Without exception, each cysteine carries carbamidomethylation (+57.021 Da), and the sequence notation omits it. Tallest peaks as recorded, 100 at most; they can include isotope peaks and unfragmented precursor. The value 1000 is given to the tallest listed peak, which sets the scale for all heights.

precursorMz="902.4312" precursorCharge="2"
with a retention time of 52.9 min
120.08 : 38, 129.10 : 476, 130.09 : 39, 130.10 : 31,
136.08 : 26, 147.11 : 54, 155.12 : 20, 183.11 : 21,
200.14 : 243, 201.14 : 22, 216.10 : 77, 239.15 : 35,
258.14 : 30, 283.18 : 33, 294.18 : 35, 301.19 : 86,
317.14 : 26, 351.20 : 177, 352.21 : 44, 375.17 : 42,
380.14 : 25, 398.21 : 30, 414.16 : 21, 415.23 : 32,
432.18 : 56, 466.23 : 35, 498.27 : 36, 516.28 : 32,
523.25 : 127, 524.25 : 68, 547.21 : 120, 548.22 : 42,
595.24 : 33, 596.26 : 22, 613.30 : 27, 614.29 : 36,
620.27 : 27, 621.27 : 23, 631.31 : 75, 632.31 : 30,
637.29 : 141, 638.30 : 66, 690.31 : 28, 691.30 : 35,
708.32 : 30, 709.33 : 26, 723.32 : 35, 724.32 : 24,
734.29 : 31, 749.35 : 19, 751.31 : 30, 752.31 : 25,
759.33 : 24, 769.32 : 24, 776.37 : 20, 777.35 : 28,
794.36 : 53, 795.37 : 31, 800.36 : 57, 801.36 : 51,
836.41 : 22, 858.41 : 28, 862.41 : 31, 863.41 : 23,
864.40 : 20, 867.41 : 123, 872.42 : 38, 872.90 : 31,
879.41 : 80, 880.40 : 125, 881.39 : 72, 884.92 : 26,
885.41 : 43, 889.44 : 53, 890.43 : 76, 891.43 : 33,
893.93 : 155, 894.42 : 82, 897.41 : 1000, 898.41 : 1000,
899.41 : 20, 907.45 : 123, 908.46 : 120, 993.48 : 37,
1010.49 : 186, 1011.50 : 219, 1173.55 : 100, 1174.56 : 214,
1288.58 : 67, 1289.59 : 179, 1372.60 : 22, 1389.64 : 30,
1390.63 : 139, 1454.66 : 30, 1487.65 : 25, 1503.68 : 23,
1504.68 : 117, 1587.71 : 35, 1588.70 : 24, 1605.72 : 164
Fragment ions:
imm. F	120.08
y1-H2O	129.10
y1-NH3	130.09
y1-H2O isotope	130.10
imm. Y	136.08
y1	147.11
b2-NH3	183.11
b2	200.14
b2 isotope	201.14
int(TN)	216.10
b3-H2O	283.18
y2	294.18
b3	301.19
int(TNT)	317.14
y3	351.20
y3 isotope	352.21
int(PYN)	375.17
int(TDY)	380.14
b4-NH3	398.21
b4	415.23
int(TNTD)	432.18
y4	466.23
b5-H2O	498.27
b5	516.28
y5	523.25
y5 isotope	524.25
int(PYNGD)	547.21
int(PYNGD) isotope	548.22
b6-H2O	613.30
y6-NH3	620.27
y6-NH3 isotope	621.27
b6	631.31
b6 isotope	632.31
y6	637.29
y6 isotope	638.30
b7	794.36
b7 isotope	795.37
y7	800.36
y7 isotope	801.36
b8-H2O	889.44
b8-NH3	890.43
b8-NH3 isotope	891.43
y8	897.41
y8 isotope	898.41
b8	907.45
b8 isotope	908.46
y9-NH3	993.48
y9	1010.49
y9 isotope	1011.50
y10	1173.55
y11	1288.58
y12-NH3	1372.60
y12	1389.64
y13	1503.68
y14-NH3	1587.71
Rank 1: AKTNTDYLPYNGDGFK
Match probability: 0.99
PTMs: none
Calculated mass: 1802.8475 Da
Share of listed intensity explained: 71%
Bond coverage: 14 of 15
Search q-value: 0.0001
Measured neutral mass: 1802.848 Da

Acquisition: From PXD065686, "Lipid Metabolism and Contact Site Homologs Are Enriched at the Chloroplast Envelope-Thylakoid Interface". This sample is of Lathyrus oleraceus origin. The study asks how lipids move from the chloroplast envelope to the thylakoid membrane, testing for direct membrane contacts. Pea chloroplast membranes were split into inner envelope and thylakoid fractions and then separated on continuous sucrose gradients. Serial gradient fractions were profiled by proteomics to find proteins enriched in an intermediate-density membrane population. Sample details: material: chloroplast membrane fraction; extract: sucrose gradient membrane fraction, in-gel tryptic digest. Cleaved with trypsin. For these measurements the instrument was Orbitrap Eclipse.